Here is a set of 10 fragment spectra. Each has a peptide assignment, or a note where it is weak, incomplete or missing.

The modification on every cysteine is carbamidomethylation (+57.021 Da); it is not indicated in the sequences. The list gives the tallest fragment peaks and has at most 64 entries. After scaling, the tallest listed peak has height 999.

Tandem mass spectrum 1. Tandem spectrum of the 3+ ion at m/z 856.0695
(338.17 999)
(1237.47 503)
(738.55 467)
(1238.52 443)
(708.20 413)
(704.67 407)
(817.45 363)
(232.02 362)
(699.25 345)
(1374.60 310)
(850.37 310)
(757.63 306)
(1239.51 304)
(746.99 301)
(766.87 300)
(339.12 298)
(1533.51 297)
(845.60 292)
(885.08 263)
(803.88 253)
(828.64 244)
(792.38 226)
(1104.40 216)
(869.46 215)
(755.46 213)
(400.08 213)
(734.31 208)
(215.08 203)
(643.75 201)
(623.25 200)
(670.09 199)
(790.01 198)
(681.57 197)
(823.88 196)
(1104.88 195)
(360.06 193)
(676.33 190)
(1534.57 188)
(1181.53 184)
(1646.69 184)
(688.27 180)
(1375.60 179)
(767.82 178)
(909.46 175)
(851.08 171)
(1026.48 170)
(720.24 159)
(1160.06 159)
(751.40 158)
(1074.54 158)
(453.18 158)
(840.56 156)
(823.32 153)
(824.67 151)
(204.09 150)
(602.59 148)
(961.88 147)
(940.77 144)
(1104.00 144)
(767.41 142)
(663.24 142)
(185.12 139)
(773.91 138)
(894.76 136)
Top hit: ACQGVEYIISAHGGASDVQAVDYR [high]
Molecular formula: C109H168N32O38S; Precursor mass error: -2.0 ppm; Order not fixed by the main ion series: A1-C2, G4-V5, Y7-I8, S10-A11, G13-A15, S16-D17, A20-V21, Y23-R24
Peaks accounted for: 204.09: a2, 232.02: b2, 338.17: y2, 360.06: b3, 400.08: b4-17, 453.18: y3, 623.25: y5, 688.27: y13^2, 734.31: y6-17, 751.40: y6, 757.63: b15^2, 766.87: y15^2, 792.38: b16-18^2, 823.88: y16^2, 850.37: y7, 961.88: y18^2, 1026.48: y19^2, 1104.00: y21^2, 1237.47: y12, 1238.52: y12 isotope, 1374.60: y13, 1375.60: y13 isotope

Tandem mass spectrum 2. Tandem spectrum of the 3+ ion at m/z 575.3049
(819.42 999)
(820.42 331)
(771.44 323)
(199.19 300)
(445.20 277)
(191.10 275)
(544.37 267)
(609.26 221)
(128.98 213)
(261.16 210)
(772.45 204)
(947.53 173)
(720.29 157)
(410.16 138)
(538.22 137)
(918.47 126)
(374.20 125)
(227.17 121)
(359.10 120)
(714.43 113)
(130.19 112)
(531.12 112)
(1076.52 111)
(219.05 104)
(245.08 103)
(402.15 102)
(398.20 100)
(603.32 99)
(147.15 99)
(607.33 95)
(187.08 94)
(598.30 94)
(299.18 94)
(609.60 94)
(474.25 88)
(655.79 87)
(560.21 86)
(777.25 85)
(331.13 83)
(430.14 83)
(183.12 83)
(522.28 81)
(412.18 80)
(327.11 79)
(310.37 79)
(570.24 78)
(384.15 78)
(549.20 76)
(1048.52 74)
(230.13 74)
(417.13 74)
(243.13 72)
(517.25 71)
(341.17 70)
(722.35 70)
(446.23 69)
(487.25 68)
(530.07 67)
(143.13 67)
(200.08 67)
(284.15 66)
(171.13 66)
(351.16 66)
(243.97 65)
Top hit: AFAGDSVSAFGGIVALNK [high]
Molecular formula: C78H122N20O24; Precursor mass error: -0.7 ppm; Order not fixed by the main ion series: A1-F2, A3-S6, S8-A9, G12-I13
Peaks accounted for: 128.98: y1-18, 147.15: y1, 191.10: a2, 219.05: b2, 243.13: y2-18, 261.16: y2, 374.20: y3, 445.20: y4, 446.23: y4 isotope, 531.12: b6-18, 544.37: y5, 549.20: b6, 714.43: y7, 771.44: y8, 772.45: y8 isotope, 918.47: y9, 1076.52: y11

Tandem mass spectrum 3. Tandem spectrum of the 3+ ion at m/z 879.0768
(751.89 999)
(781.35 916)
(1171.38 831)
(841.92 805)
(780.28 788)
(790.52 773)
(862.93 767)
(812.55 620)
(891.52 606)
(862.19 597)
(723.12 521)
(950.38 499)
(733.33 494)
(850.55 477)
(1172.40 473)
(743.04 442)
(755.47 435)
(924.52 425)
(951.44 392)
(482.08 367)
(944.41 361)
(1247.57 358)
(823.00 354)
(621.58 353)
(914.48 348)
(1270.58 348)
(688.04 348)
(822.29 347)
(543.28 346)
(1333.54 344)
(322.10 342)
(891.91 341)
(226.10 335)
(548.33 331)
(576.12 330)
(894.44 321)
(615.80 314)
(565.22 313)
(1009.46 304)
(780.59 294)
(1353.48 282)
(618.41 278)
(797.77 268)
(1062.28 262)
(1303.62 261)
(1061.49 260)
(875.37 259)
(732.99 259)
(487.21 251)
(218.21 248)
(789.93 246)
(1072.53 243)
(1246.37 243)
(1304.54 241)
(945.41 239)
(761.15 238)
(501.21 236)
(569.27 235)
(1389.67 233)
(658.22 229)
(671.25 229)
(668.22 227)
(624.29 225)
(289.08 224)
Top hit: SKIEAAGGSCEEIGPAQAVSNEDSTK [low]
Peaks accounted for: 501.21: a5, 624.29: y12^2, 658.22: b13-18^2 or b13-17^2, 780.28: y7, 950.38: y9, 1061.49: y10-17, 1072.53: b11-18, 1246.37: y12, 1303.62: y13, 1304.54: y13 isotope, 1389.67: b14

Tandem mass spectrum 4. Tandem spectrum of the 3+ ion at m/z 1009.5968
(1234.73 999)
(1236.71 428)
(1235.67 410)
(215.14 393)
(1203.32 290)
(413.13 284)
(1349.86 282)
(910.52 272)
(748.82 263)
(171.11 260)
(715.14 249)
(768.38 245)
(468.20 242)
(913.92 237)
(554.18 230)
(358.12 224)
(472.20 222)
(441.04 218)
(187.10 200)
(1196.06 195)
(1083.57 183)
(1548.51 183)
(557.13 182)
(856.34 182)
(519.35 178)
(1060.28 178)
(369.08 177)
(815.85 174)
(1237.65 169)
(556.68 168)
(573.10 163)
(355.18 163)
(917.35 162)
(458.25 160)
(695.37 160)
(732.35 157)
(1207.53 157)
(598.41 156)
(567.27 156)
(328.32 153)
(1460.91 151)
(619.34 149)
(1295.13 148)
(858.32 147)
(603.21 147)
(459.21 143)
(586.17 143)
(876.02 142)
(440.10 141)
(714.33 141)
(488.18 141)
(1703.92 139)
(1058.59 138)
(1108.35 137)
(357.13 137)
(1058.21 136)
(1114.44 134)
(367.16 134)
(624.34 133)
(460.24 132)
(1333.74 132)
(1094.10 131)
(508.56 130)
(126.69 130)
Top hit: TIILDELNPTVDLELLPVKPIVEALLR [fairly high]
Molecular formula: C140H240N32O41; Precursor mass error: +0.2 ppm; Order not fixed by the main ion series: T1-I2, L4-D5, E6-N8, P9-E14, P17-K19, P20-E23, A24-R27
Peaks accounted for: 187.10: a2, 215.14: b2, 328.32: b3, 472.20: y4, 910.52: y8, 1058.59: y19^2, 1234.73: y11, 1235.67: y11 isotope, 1236.71: y22^2, 1460.91: y13

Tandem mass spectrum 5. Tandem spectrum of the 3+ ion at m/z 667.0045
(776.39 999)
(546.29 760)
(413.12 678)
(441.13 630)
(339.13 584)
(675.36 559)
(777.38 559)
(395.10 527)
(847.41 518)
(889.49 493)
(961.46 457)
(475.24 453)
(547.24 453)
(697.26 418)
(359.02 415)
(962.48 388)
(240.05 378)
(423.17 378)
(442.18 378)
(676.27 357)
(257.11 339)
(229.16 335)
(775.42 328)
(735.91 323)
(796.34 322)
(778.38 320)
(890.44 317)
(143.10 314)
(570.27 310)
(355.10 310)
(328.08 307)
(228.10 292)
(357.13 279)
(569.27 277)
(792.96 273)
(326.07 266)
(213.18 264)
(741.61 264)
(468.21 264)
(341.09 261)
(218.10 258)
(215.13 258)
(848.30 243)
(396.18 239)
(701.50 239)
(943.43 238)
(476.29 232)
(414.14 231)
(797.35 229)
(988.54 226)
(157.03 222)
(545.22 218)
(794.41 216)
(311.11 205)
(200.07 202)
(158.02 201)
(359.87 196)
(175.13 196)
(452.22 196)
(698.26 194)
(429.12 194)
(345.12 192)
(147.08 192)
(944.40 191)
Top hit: [Gln->pyro-Glu]-QDTIQQVEINATEAGSLAK [high]
Molecular formula: C84H139N23O33; Precursor mass error: +0.6 ppm; Order not fixed by the main ion series: Q1-T3, E8-I9, G15-L17
Peaks accounted for: 147.08: y1, 200.07: y2-18, 218.10: y2, 311.11: b3-17, 328.08: b3, 423.17: b4-18, 441.13: b4, 475.24: y5, 546.29: y6, 569.27: b5, 675.36: y7, 697.26: b6, 698.26: b6 isotope, 776.39: y8, 777.38: y8 isotope, 796.34: b7, 847.41: y9, 848.30: y9 isotope, 943.43: y10-18, 961.46: y10

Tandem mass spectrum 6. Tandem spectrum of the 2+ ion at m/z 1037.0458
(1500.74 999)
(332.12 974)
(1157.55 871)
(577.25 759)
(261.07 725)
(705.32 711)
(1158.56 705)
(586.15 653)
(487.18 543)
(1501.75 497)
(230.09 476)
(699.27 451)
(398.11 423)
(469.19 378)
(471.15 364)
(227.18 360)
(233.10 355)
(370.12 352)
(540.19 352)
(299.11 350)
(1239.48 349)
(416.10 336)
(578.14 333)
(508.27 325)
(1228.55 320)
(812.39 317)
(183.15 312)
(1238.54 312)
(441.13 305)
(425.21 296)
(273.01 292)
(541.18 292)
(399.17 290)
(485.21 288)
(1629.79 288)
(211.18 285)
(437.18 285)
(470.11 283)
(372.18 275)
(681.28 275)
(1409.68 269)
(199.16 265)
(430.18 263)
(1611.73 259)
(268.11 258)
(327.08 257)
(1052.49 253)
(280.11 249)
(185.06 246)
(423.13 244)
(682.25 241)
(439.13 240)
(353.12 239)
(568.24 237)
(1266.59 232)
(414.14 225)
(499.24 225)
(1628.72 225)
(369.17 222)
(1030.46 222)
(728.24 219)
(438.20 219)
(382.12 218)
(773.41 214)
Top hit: M[Oxidation]LALQGNTAPYLLYAYVR [fairly high]
Molecular formula: C96H149N23O26S; Precursor mass error: +0.3 ppm; Order not fixed by the main ion series: M1-L2, G6-T8, P10-Y14, Y16-R18
Peaks accounted for: 233.10: a2, 261.07: b2, 332.12: b3, 437.18: y3, 508.27: y4, 1157.55: y9, 1158.56: y9 isotope, 1228.55: y10, 1500.74: y13, 1501.75: y13 isotope, 1611.73: y14-17, 1628.72: y14

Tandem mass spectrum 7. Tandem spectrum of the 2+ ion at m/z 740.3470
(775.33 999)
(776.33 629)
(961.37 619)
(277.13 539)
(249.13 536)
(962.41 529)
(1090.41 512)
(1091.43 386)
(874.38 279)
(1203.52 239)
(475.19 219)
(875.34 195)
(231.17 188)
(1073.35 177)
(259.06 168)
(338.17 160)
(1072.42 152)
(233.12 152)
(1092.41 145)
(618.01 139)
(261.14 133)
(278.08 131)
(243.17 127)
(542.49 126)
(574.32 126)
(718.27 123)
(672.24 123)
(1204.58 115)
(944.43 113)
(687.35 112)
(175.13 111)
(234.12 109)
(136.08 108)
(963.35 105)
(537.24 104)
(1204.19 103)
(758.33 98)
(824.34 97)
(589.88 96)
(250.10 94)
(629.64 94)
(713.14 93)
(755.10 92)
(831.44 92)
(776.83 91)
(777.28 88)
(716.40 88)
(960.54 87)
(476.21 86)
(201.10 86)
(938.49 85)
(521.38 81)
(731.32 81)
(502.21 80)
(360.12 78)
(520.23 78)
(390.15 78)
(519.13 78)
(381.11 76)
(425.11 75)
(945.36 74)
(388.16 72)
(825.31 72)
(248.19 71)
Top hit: EFIESVGNEHYR [high]
Molecular formula: C65H94N18O22; Precursor mass error: +0.3 ppm; Order not fixed by the main ion series: E1-F2, N8-E9
Peaks accounted for: 136.08: immonium Y, 175.13: y1, 249.13: a2, 259.06: b2-18, 277.13: b2, 338.17: y2, 388.16: y6^2, 390.15: b3, 475.19: y3, 476.21: y3 isotope, 502.21: b4-17, 519.13: b4, 687.35: b6-18, 718.27: y5, 731.32: precursor-18^2, 758.33: y6-17, 775.33: y6, 776.33: y6 isotope, 874.38: y7, 875.34: y7 isotope, 944.43: y8-17, 945.36: y8-17 isotope, 961.37: y8, 1072.42: y9-18, 1090.41: y9, 1091.43: y9 isotope, 1203.52: y10

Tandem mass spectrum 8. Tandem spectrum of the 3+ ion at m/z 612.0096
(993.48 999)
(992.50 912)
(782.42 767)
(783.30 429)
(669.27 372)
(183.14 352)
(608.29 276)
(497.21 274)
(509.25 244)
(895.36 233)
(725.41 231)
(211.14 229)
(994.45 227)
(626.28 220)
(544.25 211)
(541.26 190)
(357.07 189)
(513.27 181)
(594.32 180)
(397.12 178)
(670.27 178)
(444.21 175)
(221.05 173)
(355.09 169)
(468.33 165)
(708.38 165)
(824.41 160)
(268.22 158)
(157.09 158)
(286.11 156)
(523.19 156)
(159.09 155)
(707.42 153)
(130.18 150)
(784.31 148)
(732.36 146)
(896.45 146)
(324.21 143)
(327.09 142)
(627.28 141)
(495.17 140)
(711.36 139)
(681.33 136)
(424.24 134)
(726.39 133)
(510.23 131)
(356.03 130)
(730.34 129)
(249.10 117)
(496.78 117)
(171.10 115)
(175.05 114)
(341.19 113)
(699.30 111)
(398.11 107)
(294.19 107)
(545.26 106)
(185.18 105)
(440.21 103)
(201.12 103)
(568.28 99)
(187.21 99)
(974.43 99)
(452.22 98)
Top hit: LATISGTVVPILCGSAFK [high]
Molecular formula: C83H140N20O24S; Precursor mass error: -0.0 ppm; Order not fixed by the main ion series: L1-A2, I4-V9, F17-K18
Peaks accounted for: 157.09: a2, 183.14: y3^2, 185.18: b2, 286.11: b3, 294.19: y2, 452.22: y4, 497.21: y9^2, 509.25: y5, 669.27: y6, 670.27: y6 isotope, 725.41: b8-18, 726.39: b8-18 isotope, 782.42: y7, 783.30: y7 isotope, 895.36: y8, 896.45: y8 isotope, 992.50: y9

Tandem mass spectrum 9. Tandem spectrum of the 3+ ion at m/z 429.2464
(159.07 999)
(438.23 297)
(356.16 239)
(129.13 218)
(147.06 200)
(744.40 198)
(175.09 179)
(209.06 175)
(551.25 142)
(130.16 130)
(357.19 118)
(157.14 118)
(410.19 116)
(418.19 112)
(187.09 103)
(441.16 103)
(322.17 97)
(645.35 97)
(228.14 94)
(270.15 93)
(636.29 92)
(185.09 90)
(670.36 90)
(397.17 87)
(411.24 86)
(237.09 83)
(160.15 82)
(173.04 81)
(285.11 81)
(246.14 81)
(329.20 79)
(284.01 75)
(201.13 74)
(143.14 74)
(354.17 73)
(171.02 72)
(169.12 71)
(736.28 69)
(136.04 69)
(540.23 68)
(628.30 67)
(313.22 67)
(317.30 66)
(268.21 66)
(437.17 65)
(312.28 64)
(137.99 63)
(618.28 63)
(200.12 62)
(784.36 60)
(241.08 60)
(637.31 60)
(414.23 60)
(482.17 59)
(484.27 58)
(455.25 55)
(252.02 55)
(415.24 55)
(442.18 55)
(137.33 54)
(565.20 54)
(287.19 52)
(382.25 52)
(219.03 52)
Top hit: SVFAHVNLTAVK [high]
Molecular formula: C59H96N16O16; Precursor mass error: -1.3 ppm; Order not fixed by the main ion series: S1-V2, F3-A4, N7-L8
Peaks accounted for: 129.13: y1-18, 147.06: y1, 159.07: a2, 169.12: b2-18, 187.09: b2, 228.14: y2-18, 246.14: y2, 317.30: y3, 418.19: y4, 441.16: y8^2, 628.30: y6-17, 645.35: y6, 744.40: y7

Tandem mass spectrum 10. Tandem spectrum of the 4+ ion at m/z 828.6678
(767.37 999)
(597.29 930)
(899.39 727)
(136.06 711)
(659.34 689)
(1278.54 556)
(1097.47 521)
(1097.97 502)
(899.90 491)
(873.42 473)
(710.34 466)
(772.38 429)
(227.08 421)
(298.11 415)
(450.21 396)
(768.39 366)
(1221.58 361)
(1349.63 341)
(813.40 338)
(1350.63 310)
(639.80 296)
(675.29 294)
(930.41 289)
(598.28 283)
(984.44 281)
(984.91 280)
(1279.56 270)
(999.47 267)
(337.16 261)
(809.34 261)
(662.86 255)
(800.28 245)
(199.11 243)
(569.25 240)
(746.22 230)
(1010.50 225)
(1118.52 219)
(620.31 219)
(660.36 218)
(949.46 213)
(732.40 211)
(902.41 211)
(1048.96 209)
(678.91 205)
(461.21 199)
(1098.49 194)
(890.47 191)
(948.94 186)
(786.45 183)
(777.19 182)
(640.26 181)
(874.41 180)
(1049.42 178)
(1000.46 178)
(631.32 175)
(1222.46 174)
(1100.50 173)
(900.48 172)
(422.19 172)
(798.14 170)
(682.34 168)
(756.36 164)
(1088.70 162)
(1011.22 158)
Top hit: HAGAIFLGYSTPEAVGDYLAGPNHTLPTSGAAR [high]
Molecular formula: C148H223N41O46; Precursor mass error: +1.5 ppm; Order not fixed by the main ion series: H1-A4, S10-T11, Y18-L19, P22-N23, P27-T28, S29-R33
Peaks accounted for: 136.06: immonium Y, 337.16: b4, 422.19: a5, 450.21: b5, 461.21: y5, 569.25: a6, 597.29: b6, 598.28: b6 isotope, 639.80: y13^2, 659.34: y7, 660.36: y7 isotope, 675.29: y14^2, 682.34: a7, 710.34: b7, 767.37: b8, 768.39: b8 isotope, 772.38: y8, 786.45: b16^2, 813.40: y16^2, 873.42: y9, 874.41: y9 isotope, 890.47: y18-18^2, 899.39: y18^2, 902.41: a9, 930.41: b9, 949.46: y19^2, 984.44: y20^2, 999.47: b10-18, 1000.46: b10-18 isotope, 1010.50: y10, 1048.96: y21^2, 1088.70: y22-18^2, 1097.47: y22^2, 1100.50: b11-18, 1118.52: b11, 1221.58: y12, 1222.46: y12 isotope, 1278.54: y13, 1279.56: y13 isotope, 1349.63: y14, 1350.63: y14 isotope

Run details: Biological source: Trichodesmium erythraeum IMS101. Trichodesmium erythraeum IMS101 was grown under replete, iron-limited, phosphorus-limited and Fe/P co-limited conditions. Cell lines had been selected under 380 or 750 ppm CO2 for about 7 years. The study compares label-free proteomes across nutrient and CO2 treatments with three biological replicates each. Sample details: strain: IMS101. Cleavage enzyme: trypsin. Source instrument: Orbitrap Fusion. Fragment masses are of low resolution, good to about 0.5 m/z.